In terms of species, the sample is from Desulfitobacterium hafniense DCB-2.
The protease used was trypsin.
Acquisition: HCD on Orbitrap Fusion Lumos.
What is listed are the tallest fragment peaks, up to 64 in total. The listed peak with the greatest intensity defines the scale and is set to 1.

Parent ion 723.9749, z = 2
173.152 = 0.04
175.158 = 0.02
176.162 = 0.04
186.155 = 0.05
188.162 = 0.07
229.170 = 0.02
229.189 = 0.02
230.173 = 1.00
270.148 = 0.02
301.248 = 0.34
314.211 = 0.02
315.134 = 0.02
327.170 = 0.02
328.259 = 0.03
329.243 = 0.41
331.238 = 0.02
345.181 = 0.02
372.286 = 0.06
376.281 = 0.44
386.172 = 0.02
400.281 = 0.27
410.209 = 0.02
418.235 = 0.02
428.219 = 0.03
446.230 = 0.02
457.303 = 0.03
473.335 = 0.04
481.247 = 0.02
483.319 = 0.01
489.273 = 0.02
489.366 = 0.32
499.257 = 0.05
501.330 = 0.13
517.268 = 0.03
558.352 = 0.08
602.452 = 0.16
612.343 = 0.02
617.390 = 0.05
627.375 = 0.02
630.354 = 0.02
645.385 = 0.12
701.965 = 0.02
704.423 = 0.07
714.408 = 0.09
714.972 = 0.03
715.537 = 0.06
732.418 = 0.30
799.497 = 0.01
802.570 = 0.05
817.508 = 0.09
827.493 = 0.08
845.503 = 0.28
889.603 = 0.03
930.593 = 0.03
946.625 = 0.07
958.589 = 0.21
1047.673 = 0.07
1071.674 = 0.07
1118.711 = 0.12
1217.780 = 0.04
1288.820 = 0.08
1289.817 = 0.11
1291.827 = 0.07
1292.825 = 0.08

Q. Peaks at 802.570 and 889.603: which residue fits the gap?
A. Subtraction gives 87.033, which matches the residue mass of serine (S) (87.032).

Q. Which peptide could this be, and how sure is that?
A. {"[TMT6plex]-VATGSSLIIK[TMT6plex]": "99%"}

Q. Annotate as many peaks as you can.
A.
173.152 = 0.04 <?>
175.158 = 0.02 <?>
176.162 = 0.04 <?>
186.155 = 0.05 <?>
188.162 = 0.07 <?>
229.170 = 0.02 <?>
229.189 = 0.02 <?>
230.173 = 1.00 <intact tag>
270.148 = 0.02 <?>
301.248 = 0.34 <a1>
314.211 = 0.02 <int(SLI)>
315.134 = 0.02 <?>
327.170 = 0.02 <?>
328.259 = 0.03 <?>
329.243 = 0.41 <b1>
331.238 = 0.02 <?>
345.181 = 0.02 <int(GSSL)>
372.286 = 0.06 <a2>
376.281 = 0.44 <y1>
386.172 = 0.02 <?>
400.281 = 0.27 <b2>
410.209 = 0.02 <?>
418.235 = 0.02 <?>
428.219 = 0.03 <?>
446.230 = 0.02 <?>
457.303 = 0.03 <?>
473.335 = 0.04 <a3>
481.247 = 0.02 <?>
483.319 = 0.01 <b3-H2O>
489.273 = 0.02 <?>
489.366 = 0.32 <y2>
499.257 = 0.05 <?>
501.330 = 0.13 <b3>
517.268 = 0.03 <?>
558.352 = 0.08 <b4>
602.452 = 0.16 <y3>
612.343 = 0.02 <?>
617.390 = 0.05 <a5>
627.375 = 0.02 <b5-H2O>
630.354 = 0.02 <?>
645.385 = 0.12 <b5>
701.965 = 0.02 <?>
704.423 = 0.07 <a6>
714.408 = 0.09 <b6-H2O>
714.972 = 0.03 <prec-H2O 2+>
715.537 = 0.06 <y4>
732.418 = 0.30 <b6>
799.497 = 0.01 <?>
802.570 = 0.05 <y5>
817.508 = 0.09 <a7>
827.493 = 0.08 <b7-H2O>
845.503 = 0.28 <b7>
889.603 = 0.03 <y6>
930.593 = 0.03 <a8>
946.625 = 0.07 <y7>
958.589 = 0.21 <b8>
1047.673 = 0.07 <y8>
1071.674 = 0.07 <b9>
1118.711 = 0.12 <y9>
1217.780 = 0.04 <?>
1288.820 = 0.08 <?>
1289.817 = 0.11 <?>
1291.827 = 0.07 <?>
1292.825 = 0.08 <?>

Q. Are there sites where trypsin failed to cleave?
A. There are none.

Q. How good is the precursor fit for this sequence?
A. The m/z calculates to 723.9684, so the error is +8.9 ppm.

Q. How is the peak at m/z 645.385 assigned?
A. m/z 645.385 is labelled b5, which refers to the first 5 residues (VATGS), charge 1+.